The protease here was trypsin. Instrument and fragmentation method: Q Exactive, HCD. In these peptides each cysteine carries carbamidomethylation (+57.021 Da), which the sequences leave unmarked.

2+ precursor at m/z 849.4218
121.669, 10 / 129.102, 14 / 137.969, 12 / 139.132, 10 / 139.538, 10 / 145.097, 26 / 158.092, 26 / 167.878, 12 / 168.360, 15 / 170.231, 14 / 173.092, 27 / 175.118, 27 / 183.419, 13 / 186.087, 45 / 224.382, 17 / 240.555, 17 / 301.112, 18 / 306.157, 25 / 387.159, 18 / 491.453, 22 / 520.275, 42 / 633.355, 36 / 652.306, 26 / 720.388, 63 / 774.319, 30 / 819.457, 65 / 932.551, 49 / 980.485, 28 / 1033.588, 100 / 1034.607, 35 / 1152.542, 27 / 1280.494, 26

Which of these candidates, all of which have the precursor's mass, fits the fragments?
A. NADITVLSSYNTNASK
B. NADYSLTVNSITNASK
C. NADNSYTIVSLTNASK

Answer: C (NADNSYTIVSLTNASK). Match counts for b and y ions: 3 for A, 5 for B and 8 for C.

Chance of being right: 99%
Assignments: y5 (520.275); y6 (633.355); y7 (720.388); y8 (819.457); y9 (932.551); y10 (1033.588); b2 (186.087); b3 (301.112); y1-H2O (129.102); a2 (158.092)